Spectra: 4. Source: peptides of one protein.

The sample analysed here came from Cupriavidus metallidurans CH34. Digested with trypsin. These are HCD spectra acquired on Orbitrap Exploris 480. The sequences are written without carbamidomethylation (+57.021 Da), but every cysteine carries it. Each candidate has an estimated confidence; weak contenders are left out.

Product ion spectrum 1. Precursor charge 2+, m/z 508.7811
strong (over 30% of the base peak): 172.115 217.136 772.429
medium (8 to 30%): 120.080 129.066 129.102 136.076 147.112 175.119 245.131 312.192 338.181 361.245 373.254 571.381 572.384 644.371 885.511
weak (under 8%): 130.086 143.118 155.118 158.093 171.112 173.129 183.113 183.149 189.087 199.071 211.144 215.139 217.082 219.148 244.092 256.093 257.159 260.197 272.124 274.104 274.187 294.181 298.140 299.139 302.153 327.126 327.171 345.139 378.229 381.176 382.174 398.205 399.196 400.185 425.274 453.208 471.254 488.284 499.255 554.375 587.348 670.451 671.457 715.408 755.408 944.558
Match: MIGAGVDVVR, almost certain, 99%
Annotation: a2 = 217.136 | y8 = 772.429 | y1 = 175.119 | y6 = 644.371 | y3 = 373.254 | y9 = 885.511 | b2 = 245.131 | b3 = 302.153 | y7 = 715.408 | y4 = 488.284 | y5²⁺ = 294.181 | y2-NH3 = 257.159 | int. IG = 171.112 | y2 = 274.187 | y4-NH3 = 471.254 | int. IG-CO = 143.118 | y8-NH3 = 755.408 | y5 = 587.348 | y1-NH3 = 158.093 | int. GVD = 272.124
Further peaks fit a co-eluting peptide: AGDTVPITLK (2+, m/z 507.79): b2 = 129.066 | y1 = 147.112 | b3 = 244.092 | y2 = 260.197 | b4 = 345.139 | y3 = 361.245 | y5 = 571.381 | y6 = 670.451

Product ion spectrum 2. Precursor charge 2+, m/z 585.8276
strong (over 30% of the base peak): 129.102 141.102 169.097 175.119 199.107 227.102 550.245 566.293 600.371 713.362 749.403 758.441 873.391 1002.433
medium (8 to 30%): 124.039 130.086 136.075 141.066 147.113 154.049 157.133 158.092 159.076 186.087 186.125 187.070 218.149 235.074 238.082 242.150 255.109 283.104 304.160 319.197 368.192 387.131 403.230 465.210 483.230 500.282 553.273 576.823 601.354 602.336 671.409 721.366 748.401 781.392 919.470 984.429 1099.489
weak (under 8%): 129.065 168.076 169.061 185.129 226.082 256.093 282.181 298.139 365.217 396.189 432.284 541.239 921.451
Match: QGGGLSAPALTAK, almost certain, 99%
Annotation: y6 = 600.371 | y8 = 758.441 | y1-H2O = 129.102 | b4-NH3 = 283.104 | y1 = 147.113 | y3 = 319.197 | precursor-H2O²⁺ = 576.823 | y7 = 671.409 | y2 = 218.149 | y1-NH3 = 130.086 | a2 = 158.092 | b7-H2O = 553.273 | b2 = 186.087 | b9-H2O = 721.366 | b2-NH3 = 169.061 | y4 = 432.284 | b3-NH3 = 226.082 | int. PAL = 282.181 | b2-H2O = 168.076 | b5-NH3 = 396.189
Further peaks fit a co-eluting peptide: APECFYVER (2+, m/z 585.76): b2 = 169.097 | y1 = 175.119 | b3 = 298.139 | y2 = 304.160 | y3 = 403.230 | y4 = 566.293 | y5 = 713.362 | y6 = 873.391 | y7 = 1002.433 | y8 = 1099.489

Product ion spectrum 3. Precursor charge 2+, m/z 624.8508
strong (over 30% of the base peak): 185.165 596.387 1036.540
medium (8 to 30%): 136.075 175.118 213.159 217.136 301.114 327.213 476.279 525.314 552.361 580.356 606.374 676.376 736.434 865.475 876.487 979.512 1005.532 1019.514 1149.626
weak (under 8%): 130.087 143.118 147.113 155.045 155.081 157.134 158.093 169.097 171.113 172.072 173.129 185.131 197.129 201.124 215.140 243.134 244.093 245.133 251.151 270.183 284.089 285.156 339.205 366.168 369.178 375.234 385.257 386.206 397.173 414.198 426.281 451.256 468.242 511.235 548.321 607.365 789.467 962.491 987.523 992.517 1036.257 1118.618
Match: VLGNEIFTTVR, almost certain, 99%
Annotation: y9 = 1036.540 | a2 = 185.165 | y6 = 736.434 | y1 = 175.118 | b2 = 213.159 | y4 = 476.279 | y7 = 865.475 | y9-NH3 = 1019.514 | y8 = 979.512 | int. GNE = 301.114 | y10 = 1149.626 | int. LGNE = 414.198 | int. LG = 171.113 | int. GN = 172.072 | b3 = 270.183 | int. TV = 201.124 | int. EI-CO = 215.140 | int. LG-CO = 143.118 | int. NE = 244.093 | int. LGN = 285.156 | y8-NH3 = 962.491 | int. TV-CO = 173.129 | y3 = 375.234 | y1-NH3 = 158.093 | int. EI = 243.134

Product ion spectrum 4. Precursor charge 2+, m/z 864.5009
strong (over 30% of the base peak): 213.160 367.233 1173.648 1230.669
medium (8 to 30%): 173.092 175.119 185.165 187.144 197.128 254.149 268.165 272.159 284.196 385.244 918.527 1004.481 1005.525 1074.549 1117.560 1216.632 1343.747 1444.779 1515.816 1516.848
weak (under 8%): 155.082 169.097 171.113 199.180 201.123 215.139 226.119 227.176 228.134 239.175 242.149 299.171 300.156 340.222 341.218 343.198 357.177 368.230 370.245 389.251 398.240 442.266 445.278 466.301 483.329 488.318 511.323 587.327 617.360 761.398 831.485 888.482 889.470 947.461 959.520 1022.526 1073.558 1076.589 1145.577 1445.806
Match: IVATIGPASSTLEVLTR, almost certain, 99%
Annotation: y12 = 1230.669 | y11 = 1173.648 | b2 = 213.160 | b4-H2O = 367.233 | a2 = 185.165 | y13 = 1343.747 | b3 = 284.196 | b4 = 385.244 | int. TI-CO = 187.144 | int. VAT-H2O = 254.149 | y1 = 175.119 | int. AT = 173.092 | int. IGP = 268.165 | int. VAT = 272.159 | int. TI-H2O = 197.128 | y8 = 918.527 | int. TI = 215.139 | y10 = 1076.589 | y7 = 831.485 | y11²⁺ = 587.327 | int. PA = 169.097 | int. VA = 171.113 | y4 = 488.318 | int. ATIG = 343.198 | int. GPA = 226.119 | y5 = 617.360 | y3 = 389.251 | int. GP = 155.082

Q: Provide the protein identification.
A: Pyruvate kinase (pykA1, Q1LR38).

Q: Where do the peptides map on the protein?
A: IVATIGPASSTLEVLTR (7-23), MIGAGVDVVR (24-33), VLGNEIFTTVR (136-146), QGGGLSAPALTAK (160-172).

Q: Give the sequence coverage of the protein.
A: 11%, that is 51 of 479 residues.